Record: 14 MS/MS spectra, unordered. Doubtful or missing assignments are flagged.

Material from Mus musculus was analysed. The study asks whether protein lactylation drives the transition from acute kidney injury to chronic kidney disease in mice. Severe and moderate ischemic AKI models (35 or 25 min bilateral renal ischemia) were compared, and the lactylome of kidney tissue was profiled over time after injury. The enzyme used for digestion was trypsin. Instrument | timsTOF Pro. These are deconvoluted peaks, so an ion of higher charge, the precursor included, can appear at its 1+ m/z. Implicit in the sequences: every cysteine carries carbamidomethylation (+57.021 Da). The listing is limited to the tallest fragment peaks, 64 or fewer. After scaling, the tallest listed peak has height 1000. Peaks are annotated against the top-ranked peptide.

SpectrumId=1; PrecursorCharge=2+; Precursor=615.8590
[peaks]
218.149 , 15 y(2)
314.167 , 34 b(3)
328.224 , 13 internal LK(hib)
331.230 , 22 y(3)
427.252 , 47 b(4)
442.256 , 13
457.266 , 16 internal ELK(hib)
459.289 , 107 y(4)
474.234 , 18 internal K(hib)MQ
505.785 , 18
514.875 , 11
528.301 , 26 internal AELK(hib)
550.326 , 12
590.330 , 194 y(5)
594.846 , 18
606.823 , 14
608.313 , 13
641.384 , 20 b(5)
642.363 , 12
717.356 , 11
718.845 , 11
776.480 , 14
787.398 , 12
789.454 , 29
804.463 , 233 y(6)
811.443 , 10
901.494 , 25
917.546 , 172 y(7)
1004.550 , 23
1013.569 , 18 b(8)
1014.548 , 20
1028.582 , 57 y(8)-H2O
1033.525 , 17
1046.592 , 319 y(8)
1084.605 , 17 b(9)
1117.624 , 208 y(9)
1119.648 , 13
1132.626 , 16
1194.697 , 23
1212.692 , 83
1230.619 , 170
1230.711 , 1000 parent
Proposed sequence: IAELK(hib)MQLAK
Certainty: 90%
Modifications: hydroxyisobutyrylation on K5; Share of listed intensity explained: 81%; Precursor neutral mass: 1229.703 Da; Peptide ends: one end was not made by the enzyme; Order not fixed by the main ion series: none

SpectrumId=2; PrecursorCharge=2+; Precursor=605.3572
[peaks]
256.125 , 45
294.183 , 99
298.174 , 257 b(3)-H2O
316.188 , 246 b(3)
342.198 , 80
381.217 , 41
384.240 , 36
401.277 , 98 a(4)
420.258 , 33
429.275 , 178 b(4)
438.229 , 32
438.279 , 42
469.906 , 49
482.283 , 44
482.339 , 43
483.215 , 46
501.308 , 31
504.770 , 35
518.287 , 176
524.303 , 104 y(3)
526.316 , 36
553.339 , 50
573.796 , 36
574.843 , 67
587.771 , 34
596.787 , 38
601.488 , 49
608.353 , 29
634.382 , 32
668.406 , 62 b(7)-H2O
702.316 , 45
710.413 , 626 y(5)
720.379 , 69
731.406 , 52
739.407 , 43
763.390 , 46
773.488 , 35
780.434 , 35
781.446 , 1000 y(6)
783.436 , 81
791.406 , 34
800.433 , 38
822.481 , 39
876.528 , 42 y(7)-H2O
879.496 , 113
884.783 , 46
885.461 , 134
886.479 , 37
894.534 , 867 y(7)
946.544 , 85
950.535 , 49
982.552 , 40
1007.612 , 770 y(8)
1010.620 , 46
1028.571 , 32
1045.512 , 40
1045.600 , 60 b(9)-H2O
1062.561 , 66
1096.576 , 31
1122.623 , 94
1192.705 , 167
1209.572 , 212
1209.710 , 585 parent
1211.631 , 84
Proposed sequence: TTIIASVYK(hib)K
Certainty: 75%
Other contenders: TTIIASVYKK(hib), probability 15%
Precursor neutral mass: 1208.700 Da

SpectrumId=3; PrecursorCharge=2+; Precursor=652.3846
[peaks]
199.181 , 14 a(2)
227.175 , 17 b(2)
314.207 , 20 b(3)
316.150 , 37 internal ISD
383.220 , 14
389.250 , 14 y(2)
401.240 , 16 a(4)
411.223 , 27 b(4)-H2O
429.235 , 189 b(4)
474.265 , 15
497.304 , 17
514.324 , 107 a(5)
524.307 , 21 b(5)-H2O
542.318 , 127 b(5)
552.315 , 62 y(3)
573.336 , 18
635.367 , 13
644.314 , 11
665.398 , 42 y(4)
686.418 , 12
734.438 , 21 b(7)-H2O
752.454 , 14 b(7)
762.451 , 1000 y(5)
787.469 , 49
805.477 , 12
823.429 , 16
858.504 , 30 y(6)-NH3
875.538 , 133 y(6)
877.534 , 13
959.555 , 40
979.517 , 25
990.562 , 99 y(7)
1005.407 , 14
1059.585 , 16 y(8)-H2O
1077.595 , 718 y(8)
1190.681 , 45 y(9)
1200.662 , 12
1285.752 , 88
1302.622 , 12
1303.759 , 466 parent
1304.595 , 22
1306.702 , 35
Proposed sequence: LISDLPIYK(hib)R
Certainty: 80%
Other contenders: LISDLPLYK(hib)R, probability 10%
Precursor neutral mass: 1302.755 Da

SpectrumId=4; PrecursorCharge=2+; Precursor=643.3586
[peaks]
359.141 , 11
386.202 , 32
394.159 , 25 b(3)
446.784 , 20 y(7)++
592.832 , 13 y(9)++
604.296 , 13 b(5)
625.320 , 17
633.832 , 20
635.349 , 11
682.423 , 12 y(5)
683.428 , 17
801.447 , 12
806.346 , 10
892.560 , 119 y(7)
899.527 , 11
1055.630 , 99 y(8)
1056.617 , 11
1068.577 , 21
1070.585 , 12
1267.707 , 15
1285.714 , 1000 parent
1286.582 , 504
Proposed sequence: TEYPLHK(hib)AIK
Certainty: 30%
Other contenders: TEYPLHKAIK(hib), probability 5%
Precursor neutral mass: 1284.703 Da

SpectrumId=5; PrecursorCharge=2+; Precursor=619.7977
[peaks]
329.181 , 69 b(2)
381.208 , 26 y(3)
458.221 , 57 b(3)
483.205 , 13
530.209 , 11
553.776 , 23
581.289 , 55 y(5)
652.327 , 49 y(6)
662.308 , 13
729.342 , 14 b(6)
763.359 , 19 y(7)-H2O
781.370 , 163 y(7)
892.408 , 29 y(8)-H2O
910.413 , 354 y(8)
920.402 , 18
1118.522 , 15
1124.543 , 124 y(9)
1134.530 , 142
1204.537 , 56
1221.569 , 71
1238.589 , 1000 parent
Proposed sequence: NK(hib)EEAAEYAK
Certainty: 90%
Modifications: hydroxyisobutyrylation on K2; Share of listed intensity explained: 84%; Precursor neutral mass: 1237.581 Da; Order not fixed by the main ion series: Y8-K10

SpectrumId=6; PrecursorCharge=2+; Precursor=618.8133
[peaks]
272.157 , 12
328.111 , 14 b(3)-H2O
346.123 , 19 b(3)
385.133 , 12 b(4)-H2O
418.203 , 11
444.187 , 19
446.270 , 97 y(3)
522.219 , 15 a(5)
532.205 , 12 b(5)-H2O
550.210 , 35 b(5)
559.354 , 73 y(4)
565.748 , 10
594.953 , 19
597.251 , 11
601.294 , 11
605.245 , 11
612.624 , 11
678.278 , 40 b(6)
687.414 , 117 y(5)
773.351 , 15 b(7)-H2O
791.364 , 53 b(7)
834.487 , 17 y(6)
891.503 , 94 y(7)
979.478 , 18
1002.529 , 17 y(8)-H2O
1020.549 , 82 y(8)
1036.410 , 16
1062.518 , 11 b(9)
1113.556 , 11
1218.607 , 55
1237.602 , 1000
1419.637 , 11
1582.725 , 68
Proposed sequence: DTEGFQIGK(hib)R
Certainty: 90%
Modifications: hydroxyisobutyrylation on K9; Share of listed intensity explained: 36%; Precursor neutral mass: 1235.612 Da; Order not fixed by the main ion series: D1-T2, G8-K9

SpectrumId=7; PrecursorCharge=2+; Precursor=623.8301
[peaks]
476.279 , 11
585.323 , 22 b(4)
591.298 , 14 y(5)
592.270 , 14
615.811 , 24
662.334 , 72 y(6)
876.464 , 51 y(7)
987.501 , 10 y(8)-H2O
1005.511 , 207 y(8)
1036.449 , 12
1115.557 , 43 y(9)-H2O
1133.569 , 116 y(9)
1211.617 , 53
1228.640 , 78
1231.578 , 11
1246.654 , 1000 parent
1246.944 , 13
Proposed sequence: IQEK(hib)ADSIEK
Certainty: 90%
Modifications: hydroxyisobutyrylation on K4; Share of listed intensity explained: 88%; Precursor neutral mass: 1245.646 Da; Order not fixed by the main ion series: D6-K10

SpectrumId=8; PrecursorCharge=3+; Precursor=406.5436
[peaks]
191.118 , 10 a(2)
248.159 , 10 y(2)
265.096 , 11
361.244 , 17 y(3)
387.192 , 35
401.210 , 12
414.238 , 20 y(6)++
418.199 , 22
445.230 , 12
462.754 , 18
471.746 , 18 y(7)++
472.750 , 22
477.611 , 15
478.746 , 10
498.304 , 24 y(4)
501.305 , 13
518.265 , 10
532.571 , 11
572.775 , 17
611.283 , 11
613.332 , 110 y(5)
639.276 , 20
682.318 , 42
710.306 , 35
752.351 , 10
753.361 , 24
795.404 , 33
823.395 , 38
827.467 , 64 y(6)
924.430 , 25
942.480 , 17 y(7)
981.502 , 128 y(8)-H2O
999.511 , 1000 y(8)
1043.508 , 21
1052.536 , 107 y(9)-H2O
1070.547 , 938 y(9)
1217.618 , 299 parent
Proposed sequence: FAGDK(hib)DHLTK
Certainty: 90%
Modifications: hydroxyisobutyrylation on K5; Share of listed intensity explained: 86%; Precursor neutral mass: 1216.609 Da; Order not fixed by the main ion series: T9-K10

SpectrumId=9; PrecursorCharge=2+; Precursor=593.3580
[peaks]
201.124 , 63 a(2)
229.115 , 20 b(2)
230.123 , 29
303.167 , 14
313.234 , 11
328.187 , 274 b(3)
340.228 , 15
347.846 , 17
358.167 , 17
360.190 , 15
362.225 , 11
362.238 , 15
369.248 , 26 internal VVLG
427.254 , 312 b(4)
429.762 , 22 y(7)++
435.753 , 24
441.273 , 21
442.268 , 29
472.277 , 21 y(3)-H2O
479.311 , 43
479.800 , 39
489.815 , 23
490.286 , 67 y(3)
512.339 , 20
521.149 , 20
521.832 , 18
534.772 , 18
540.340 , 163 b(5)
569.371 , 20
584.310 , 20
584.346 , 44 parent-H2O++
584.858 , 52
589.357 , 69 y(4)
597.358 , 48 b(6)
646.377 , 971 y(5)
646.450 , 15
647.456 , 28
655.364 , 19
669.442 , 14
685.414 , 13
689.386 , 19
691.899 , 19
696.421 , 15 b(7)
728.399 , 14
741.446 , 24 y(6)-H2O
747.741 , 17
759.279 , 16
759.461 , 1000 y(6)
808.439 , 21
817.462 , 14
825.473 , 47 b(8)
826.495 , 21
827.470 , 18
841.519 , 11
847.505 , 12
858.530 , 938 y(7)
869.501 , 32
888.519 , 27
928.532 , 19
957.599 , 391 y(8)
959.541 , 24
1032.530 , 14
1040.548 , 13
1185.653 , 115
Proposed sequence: DIVVLGVEK(hib)K
Certainty: 75%
Other contenders: DIVVLGVEKK(hib), probability 10%
Precursor neutral mass: 1184.701 Da

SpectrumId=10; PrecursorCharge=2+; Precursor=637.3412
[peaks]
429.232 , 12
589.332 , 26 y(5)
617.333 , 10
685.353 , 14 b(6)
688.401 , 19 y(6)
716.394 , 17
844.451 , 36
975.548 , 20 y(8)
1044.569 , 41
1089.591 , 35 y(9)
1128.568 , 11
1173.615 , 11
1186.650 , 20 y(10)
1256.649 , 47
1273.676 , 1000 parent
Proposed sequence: SPNSK(lac)VNTLNK
Certainty: 40%
Precursor neutral mass: 1272.668 Da

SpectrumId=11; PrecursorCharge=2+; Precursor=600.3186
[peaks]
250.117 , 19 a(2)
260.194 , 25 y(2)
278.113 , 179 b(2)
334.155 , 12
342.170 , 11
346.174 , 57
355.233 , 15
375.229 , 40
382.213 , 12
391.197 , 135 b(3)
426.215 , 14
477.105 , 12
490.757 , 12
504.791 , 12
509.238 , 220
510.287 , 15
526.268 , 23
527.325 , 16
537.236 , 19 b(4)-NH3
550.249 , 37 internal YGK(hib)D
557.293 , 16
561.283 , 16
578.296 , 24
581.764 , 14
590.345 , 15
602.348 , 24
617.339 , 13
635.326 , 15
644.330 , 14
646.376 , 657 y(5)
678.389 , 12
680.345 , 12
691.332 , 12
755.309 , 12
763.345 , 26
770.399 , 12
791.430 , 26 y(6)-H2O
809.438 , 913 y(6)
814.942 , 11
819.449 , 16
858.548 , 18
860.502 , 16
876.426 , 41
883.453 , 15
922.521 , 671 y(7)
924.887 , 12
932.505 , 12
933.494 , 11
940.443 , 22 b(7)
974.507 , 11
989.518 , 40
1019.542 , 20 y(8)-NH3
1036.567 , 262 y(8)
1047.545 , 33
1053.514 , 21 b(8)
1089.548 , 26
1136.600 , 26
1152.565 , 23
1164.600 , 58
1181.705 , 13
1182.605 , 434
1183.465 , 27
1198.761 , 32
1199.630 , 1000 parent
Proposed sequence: YNLYGK(hib)DLK
Certainty: 90%
Modifications: hydroxyisobutyrylation on K6; Share of listed intensity explained: 72%; Precursor neutral mass: 1198.623 Da; Order not fixed by the main ion series: G5-D7

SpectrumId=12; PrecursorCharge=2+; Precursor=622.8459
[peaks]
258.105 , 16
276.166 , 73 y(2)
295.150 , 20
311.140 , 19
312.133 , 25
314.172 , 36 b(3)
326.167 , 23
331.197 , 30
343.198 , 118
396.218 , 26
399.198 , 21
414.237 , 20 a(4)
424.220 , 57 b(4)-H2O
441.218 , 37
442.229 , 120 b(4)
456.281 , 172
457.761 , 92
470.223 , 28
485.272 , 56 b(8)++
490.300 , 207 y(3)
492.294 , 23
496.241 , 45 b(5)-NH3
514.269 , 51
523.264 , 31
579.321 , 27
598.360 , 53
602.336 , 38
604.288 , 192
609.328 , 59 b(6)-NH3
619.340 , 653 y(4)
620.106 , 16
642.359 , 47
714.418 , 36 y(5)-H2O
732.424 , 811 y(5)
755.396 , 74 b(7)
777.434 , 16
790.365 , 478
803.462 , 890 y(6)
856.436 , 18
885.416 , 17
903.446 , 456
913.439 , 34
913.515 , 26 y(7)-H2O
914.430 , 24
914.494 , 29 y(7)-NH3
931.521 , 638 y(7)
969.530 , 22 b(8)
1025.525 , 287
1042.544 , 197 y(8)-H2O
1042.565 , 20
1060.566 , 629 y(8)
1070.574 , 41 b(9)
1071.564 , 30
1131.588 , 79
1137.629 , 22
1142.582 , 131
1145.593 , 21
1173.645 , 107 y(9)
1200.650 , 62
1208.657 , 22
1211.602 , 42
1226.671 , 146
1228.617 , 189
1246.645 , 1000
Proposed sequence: ALEQALEK(hib)TR
Certainty: 90%
Modifications: hydroxyisobutyrylation on K8; Share of listed intensity explained: 53%; Precursor neutral mass: 1243.677 Da; Order not fixed by the main ion series: none

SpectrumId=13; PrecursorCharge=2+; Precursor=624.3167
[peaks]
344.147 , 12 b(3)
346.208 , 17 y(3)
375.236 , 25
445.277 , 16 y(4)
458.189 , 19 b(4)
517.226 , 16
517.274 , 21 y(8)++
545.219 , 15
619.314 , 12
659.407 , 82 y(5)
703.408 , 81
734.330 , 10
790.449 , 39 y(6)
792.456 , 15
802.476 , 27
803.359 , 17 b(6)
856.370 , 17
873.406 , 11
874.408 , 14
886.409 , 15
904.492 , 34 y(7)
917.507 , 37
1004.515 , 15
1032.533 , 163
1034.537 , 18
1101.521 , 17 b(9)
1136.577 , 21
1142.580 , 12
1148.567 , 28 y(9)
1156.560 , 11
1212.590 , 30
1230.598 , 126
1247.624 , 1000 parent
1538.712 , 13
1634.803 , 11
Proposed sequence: VDENMK(hib)VAQK
Certainty: 40%
Precursor neutral mass: 1246.619 Da

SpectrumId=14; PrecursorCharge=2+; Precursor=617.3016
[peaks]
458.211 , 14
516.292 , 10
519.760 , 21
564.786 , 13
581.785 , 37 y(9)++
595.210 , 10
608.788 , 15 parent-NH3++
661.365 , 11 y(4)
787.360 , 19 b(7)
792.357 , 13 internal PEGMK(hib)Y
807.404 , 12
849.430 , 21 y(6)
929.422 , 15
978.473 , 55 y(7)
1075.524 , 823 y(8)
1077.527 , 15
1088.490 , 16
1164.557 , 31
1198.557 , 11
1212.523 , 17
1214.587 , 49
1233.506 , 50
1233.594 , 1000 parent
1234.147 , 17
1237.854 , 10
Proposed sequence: ASPEGMK(hib)YHK
Certainty: 80%
Other contenders: ASPEGMKYHK(hib), probability 5%
Precursor neutral mass: 1232.589 Da